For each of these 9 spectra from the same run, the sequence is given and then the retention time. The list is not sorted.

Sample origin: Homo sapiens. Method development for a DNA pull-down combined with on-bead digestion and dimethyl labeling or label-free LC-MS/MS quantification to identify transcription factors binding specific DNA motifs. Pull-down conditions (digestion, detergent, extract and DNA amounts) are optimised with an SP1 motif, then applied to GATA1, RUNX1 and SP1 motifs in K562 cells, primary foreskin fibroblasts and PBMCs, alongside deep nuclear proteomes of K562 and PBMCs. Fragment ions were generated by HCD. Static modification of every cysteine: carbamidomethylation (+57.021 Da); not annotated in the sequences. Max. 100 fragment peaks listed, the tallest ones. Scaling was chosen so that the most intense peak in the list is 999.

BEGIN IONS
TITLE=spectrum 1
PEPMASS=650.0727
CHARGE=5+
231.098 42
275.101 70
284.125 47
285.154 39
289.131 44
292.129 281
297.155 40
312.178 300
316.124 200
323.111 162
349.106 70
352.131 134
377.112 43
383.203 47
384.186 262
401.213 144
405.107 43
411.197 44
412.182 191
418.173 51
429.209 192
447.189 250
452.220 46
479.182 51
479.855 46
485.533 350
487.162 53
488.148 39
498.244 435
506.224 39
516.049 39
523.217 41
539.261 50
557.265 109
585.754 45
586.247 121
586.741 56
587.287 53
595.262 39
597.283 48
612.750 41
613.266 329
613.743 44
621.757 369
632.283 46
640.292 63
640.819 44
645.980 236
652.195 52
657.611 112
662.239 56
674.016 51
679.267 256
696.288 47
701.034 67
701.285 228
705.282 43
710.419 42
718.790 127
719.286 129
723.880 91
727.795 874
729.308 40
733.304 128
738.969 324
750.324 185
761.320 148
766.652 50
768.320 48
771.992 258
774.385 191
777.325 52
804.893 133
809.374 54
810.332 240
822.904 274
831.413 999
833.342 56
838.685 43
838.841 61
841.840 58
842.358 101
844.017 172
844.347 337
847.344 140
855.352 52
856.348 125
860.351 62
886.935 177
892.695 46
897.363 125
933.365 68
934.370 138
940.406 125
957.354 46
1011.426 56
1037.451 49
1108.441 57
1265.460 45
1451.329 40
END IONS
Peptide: SGNGIQCTDVDECKEVPDACFNHN(deam)GEHR
Posterior probability: 99%
Assigned peaks:
312.178	y2+
498.244	y4+
613.266	y5+
750.324	y6+
1011.426	y8+
506.224	y8++
586.247	y9++
621.757	y10++
679.267	y11++
727.795	y12++
485.533	y12+++
777.325	y13++
841.840	y14++
657.611	y16+++
738.969	y18+++
771.992	y19+++
810.332	y20+++
844.017	y21+++
897.363	y22+++
316.124	b4+
429.209	b5+
557.265	b6+
933.365	b9+
847.344	b15++
595.262	y5-H2O+
733.304	y6-NH3+
612.750	y10-H2O++
718.790	y12-H2O++
719.286	y12-NH3++
768.320	y13-H2O++
833.342	y14-NH3++
411.197	b5-H2O+
412.182	b5-NH3+
539.261	b6-H2O+
838.841	b15-NH3++
401.213	a5+
284.125	PDA internal
285.154	NGI internal
289.131	CK internal
377.112	CTD internal
405.107	DEC internal
418.173	ECK internal
844.347	y21+++ 13C
RT: 56.3 min

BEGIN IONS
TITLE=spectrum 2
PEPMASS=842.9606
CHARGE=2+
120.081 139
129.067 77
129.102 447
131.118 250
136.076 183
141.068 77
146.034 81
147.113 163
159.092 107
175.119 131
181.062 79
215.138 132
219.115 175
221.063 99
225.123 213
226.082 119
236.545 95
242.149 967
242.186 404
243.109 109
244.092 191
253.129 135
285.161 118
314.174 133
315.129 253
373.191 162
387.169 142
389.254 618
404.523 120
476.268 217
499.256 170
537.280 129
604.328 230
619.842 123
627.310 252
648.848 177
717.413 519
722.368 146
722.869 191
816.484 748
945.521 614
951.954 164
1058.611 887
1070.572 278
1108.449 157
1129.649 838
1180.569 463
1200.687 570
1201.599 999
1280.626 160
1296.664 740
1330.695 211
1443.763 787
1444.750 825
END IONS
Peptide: LQNEAALEVLQESIK
Posterior probability: 99%
Assigned peaks:
147.113	y1+
476.268	y4+
604.328	y5+
717.413	y6+
816.484	y7+
945.521	y8+
1058.611	y9+
1129.649	y10+
1200.687	y11+
1443.763	y13+
242.149	b2+
627.310	b6+
129.102	y1-H2O+
242.186	y2-H2O+
225.123	b2-NH3+
226.082	NE-H2O internal
243.109	QN internal
244.092	NE internal
315.129	NEA internal
RT: 168.5 min

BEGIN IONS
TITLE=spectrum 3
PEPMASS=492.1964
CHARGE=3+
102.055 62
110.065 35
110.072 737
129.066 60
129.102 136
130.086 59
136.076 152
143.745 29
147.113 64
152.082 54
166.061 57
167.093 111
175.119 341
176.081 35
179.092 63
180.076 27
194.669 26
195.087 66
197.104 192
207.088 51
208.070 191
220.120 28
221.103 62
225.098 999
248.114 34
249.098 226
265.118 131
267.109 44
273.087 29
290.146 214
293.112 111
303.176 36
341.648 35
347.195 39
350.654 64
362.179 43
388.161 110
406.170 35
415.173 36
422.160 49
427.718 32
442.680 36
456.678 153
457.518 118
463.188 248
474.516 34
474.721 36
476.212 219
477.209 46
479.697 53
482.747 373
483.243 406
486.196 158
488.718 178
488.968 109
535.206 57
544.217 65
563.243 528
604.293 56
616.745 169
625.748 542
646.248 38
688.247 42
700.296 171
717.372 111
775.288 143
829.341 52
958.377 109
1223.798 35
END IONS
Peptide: SHYEEEHSGEDR
Posterior probability: 90%
Assigned peaks:
175.119	y1+
290.146	y2+
476.212	y4+
563.243	y5+
700.296	y6+
350.654	y6++
829.341	y7+
415.173	y7++
958.377	y8+
479.697	y8++
544.217	y9++
625.748	y10++
463.188	y11+++
225.098	b2+
388.161	b3+
646.248	b5+
775.288	b6+
456.678	b7++
341.648	y6-H2O++
406.170	y7-H2O++
535.206	y9-H2O++
616.745	y10-H2O++
207.088	b2-H2O+
197.104	a2+
486.196	precursor-H2O+++
249.098	EH-H2O internal
265.118	YE-CO internal
267.109	EH internal
293.112	YE internal
102.055	Imm-E
110.072	Imm-H
136.076	Imm-Y
RT: 7.8 min

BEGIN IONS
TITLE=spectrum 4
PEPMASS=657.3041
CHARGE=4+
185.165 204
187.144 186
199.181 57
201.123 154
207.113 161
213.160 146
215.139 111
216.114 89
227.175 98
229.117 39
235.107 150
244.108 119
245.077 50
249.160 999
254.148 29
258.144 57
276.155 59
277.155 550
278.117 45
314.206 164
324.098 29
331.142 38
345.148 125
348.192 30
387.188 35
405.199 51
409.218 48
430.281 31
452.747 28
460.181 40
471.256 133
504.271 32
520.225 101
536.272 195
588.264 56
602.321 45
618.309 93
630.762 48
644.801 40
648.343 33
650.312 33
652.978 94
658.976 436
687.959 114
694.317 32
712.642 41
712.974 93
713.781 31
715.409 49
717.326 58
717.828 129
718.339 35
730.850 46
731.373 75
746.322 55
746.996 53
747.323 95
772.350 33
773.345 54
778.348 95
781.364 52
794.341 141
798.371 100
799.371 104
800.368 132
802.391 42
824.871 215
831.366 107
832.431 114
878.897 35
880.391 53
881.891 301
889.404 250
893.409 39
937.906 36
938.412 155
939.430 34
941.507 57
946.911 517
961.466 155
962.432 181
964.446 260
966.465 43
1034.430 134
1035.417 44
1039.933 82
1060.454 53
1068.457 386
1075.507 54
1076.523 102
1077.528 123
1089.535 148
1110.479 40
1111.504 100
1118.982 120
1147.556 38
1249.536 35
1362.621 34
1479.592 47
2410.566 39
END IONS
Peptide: IYLTGWDESQANHFAVHHDEEK
Posterior probability: 99%
Assigned peaks:
276.155	y2+
405.199	y3+
520.225	y4+
794.341	y6+
893.409	y7+
964.446	y8+
1111.504	y9+
1362.621	y11+
717.326	y12++
781.364	y13++
824.871	y14++
889.404	y15++
946.911	y16++
1039.933	y17++
1068.457	y18++
712.642	y18+++
1118.982	y19++
746.322	y19+++
588.264	y20++++
277.155	b2+
258.144	y2-H2O+
387.188	y3-H2O+
772.350	y13-H2O++
880.391	y15-H2O++
937.906	y16-H2O++
938.412	y16-NH3++
1110.479	y19-NH3++
249.160	a2+
187.144	LT-CO internal
215.139	LT internal
216.114	GW-CO internal
244.108	GW internal
245.077	DE internal
460.181	TGWD internal
712.974	y18+++ 13C
RT: 91.5 min

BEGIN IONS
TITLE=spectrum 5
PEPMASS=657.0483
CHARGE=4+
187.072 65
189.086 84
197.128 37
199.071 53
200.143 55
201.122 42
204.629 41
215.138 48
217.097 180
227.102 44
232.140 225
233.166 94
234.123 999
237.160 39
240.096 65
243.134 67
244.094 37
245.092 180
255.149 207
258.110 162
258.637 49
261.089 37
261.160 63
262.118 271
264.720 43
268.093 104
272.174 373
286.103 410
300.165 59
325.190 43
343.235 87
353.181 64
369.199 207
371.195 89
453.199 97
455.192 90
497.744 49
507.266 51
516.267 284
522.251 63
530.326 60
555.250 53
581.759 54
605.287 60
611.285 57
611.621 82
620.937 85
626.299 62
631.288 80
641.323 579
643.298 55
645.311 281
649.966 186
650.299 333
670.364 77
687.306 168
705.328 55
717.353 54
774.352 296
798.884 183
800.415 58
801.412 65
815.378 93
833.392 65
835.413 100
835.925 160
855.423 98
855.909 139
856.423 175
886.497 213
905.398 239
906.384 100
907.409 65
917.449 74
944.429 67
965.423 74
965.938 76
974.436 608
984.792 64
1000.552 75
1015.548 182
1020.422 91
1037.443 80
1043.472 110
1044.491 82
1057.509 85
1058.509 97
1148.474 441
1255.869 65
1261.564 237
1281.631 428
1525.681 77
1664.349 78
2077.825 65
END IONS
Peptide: NFDTSLPTSHTYLGADMEEFHGR
Posterior probability: 99%
Assigned peaks:
232.140	y2+
369.199	y3+
516.267	y4+
258.637	y4++
645.311	y5+
774.352	y6+
905.398	y7+
453.199	y7++
1020.422	y8+
1148.474	y10+
1261.564	y11+
631.288	y11++
1525.681	y13+
974.436	y17++
649.966	y17+++
262.118	b2+
965.423	y17-H2O++
245.092	b2-NH3+
234.123	a2+
244.094	GAD internal
687.306	PTSHTY internal
650.299	y17+++ 13C
RT: 134.6 min

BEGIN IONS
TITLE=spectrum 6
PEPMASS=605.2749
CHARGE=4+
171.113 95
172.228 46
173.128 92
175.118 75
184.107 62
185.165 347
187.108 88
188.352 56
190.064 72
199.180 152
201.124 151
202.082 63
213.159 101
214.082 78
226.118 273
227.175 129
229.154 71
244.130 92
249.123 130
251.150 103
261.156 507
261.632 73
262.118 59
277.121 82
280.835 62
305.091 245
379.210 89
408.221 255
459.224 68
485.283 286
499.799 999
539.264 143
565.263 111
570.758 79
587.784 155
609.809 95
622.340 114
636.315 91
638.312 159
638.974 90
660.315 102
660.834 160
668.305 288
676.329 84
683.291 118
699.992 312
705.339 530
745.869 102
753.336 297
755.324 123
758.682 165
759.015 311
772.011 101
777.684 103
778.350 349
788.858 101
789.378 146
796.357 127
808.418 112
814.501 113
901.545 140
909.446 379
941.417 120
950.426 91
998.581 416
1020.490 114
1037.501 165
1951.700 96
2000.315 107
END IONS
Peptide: SGCSNCHNTILHQLQEMFNK
Posterior probability: 99%
Assigned peaks:
261.156	y2+
408.221	y3+
539.264	y4+
668.305	y5+
796.357	y6+
909.446	y7+
1037.501	y8+
587.784	y9++
808.418	y13++
638.312	y15+++
676.329	y16+++
705.339	y17+++
758.682	y18+++
777.684	y19+++
305.091	b3+
755.324	b13++
244.130	y2-NH3+
778.350	y6-H2O+
1020.490	y8-NH3+
379.210	LHQ internal
759.015	y18+++ 13C
RT: 169.4 min

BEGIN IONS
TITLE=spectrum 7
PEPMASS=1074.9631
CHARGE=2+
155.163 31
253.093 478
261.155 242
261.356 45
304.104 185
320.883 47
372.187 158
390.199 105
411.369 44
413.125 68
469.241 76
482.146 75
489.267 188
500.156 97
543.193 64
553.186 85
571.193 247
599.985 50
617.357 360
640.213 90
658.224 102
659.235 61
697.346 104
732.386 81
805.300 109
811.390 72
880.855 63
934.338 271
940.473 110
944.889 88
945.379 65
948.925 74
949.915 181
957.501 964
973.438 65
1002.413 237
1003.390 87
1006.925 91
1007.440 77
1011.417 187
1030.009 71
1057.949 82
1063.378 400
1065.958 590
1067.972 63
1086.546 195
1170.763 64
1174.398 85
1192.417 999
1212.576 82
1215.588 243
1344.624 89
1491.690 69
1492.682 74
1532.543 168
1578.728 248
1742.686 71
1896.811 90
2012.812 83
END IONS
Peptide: HDCSASFEEEPGADKVENK
Posterior probability: 99%
Assigned peaks:
261.155	y2+
390.199	y3+
489.267	y4+
617.357	y5+
732.386	y6+
957.501	y9+
1086.546	y10+
1215.588	y11+
1344.624	y12+
1491.690	y13+
1578.728	y14+
1896.811	y17+
948.925	y17++
253.093	b2+
413.125	b3+
500.156	b4+
571.193	b5+
658.224	b6+
805.300	b7+
934.338	b8+
1063.378	b9+
1192.417	b10+
1532.543	b14+
944.889	b17++
372.187	y3-H2O+
940.473	y9-NH3+
482.146	b4-H2O+
553.186	b5-H2O+
640.213	b6-H2O+
1174.398	b10-H2O+
1742.686	b16-NH3+
1065.958	precursor-H2O++
469.241	PGADK internal
1492.682	y13+ 13C
RT: 24.9 min

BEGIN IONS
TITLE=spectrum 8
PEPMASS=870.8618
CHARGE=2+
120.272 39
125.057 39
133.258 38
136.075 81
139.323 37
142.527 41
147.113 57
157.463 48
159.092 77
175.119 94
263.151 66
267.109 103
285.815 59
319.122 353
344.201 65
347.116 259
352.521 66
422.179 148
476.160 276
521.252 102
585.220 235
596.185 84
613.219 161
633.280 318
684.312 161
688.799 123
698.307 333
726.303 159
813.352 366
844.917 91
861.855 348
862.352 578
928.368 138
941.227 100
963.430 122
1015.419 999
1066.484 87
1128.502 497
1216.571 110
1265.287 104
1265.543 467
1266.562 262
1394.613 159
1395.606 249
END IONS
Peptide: CWEHLSDEYVCSR
Posterior probability: 99%
Assigned peaks:
175.119	y1+
422.179	y3+
521.252	y4+
684.312	y5+
813.352	y6+
1015.419	y8+
1128.502	y9+
1265.543	y10+
633.280	y10++
1394.613	y11+
347.116	b2+
476.160	b3+
613.219	b4+
726.303	b5+
928.368	b7+
688.799	y11-H2O++
319.122	a2+
585.220	a4+
698.307	a5+
861.855	precursor-H2O++
862.352	precursor-NH3++
267.109	EH internal
136.075	Imm-Y
159.092	Imm-W
1395.606	y11+ 13C
RT: 71.2 min

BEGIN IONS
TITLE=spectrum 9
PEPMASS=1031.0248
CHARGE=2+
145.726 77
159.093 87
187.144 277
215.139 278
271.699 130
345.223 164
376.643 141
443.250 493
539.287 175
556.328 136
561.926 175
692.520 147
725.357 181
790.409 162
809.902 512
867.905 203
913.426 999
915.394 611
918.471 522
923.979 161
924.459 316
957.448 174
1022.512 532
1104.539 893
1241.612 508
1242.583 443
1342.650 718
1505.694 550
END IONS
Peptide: TLLDIYTHWQQTSELGR
Posterior probability: 99%
Assigned peaks:
345.223	y3+
790.409	y7+
918.471	y8+
1104.539	y9+
1241.612	y10+
1342.650	y11+
1505.694	y12+
809.902	y13++
215.139	b2+
443.250	b4+
556.328	b5+
187.144	a2+
1022.512	precursor-NH3++
159.093	Imm-W
RT: 196.6 min